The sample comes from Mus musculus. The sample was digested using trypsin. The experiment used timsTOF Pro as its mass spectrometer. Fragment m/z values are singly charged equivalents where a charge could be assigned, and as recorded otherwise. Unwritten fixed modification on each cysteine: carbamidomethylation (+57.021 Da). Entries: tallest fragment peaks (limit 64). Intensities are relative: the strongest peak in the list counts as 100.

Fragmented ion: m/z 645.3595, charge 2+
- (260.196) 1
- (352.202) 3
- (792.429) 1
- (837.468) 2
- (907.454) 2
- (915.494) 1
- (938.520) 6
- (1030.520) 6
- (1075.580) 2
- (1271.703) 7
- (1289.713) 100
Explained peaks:
- y2 +IK, 260.196
- y7, 837.468
- y8 +T, 938.520
- y9 +H, 1075.580
- b2 +K[hydroxyisobutyryl]H, 352.202
- b7, 915.494
- b8 +D, 1030.520
- p, 1289.713
Candidate: K[hydroxyisobutyryl]HTLSYVDIK
P(correct): 90%
Alternative assignments: n/a
Modifications: hydroxyisobutyrylation on K1 | Elemental formula: C59H96N14O18 | Monoisotopic mass: 1288.7027 Da | Precursor mass error: +1.4 ppm | Share of listed intensity explained: 92% | Backbone bonds with an ion: 5 of 9 | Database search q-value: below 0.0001 | Protein match: Succinate dehydrogenase [ubiquinone] flavoprotein subunit, mitochondrial (Sdha, Q8K2B3) | Residues: 624-633 | Species: Mus musculus | Order not shown by the fragments: L4-V7, I9-K10